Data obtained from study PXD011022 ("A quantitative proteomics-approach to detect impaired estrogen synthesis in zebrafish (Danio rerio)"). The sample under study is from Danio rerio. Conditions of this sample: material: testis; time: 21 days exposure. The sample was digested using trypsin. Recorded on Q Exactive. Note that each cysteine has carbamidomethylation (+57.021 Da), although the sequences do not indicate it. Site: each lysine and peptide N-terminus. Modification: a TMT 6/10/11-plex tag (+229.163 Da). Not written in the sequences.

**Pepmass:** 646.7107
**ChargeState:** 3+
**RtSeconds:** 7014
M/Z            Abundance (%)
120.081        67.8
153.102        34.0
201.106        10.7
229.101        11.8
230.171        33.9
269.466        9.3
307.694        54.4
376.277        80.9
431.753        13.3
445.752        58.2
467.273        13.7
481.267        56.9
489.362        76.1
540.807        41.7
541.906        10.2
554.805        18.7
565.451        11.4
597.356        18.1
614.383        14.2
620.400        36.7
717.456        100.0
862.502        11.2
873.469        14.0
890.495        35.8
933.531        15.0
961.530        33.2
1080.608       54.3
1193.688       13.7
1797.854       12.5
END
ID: RIDFEAFLPMLK
ID confidence: 0.99
Next best: none
Monoisotopic mass: 1937.1214 Da; Explained intensity: 78%; Bonds covered: 8 of 11; Species: Danio rerio; Stretches of unproven order: R1-D3, F4-E5
Peaks accounted for:
376.28: y1
489.36: y2
620.40: y3
717.46: y4
614.38: b3
307.69: b3²⁺
890.50: b5
445.75: b5²⁺
961.53: b6
481.27: b6²⁺
554.81: b7²⁺
597.36: b3-NH3
873.47: b5-NH3
862.50: a5
933.53: a6
201.11: int PM-CO
229.10: int PM
120.08: imm(F)
230.17: intact tag